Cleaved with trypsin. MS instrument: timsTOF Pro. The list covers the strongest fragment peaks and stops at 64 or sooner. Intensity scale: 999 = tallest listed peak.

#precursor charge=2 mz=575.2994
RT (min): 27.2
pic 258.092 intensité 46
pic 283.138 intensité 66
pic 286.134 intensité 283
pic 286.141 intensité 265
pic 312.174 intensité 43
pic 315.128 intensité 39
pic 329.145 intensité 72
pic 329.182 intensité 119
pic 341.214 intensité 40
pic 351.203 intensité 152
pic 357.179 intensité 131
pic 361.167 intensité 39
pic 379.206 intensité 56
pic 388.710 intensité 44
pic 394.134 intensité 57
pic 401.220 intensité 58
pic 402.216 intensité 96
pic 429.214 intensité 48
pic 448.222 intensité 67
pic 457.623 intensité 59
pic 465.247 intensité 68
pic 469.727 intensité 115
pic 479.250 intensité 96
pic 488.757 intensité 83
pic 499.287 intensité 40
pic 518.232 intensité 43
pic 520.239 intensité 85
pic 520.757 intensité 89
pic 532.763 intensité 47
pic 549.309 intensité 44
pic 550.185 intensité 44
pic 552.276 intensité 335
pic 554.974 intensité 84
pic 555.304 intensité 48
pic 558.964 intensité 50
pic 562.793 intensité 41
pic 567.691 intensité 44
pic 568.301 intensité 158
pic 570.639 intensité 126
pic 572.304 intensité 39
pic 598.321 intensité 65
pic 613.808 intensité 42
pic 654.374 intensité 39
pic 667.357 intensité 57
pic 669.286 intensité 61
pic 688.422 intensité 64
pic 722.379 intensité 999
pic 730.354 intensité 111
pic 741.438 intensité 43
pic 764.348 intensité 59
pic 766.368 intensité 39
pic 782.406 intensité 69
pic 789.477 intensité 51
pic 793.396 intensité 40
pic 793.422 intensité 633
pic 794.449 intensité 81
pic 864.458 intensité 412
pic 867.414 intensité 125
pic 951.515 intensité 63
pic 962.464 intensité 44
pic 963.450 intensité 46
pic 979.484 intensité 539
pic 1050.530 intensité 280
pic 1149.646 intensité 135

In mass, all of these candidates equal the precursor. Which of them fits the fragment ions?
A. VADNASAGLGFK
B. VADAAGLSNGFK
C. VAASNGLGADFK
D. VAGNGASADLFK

Option B. The b and y ions that match come to 5 for A, 11 for B, 3 for C and 2 for D.

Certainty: very strong
Labelled peaks:
286.141,b3
315.128,internal-DAAG
329.145,internal-ADAA
329.182,a4
351.203,y3
357.179,b4
448.222,y4-NH3
465.247,y4
552.276,y5
598.321,b7
722.379,y7
793.422,y8
864.458,y9
962.464,y10-NH3
979.484,y10
1050.530,y11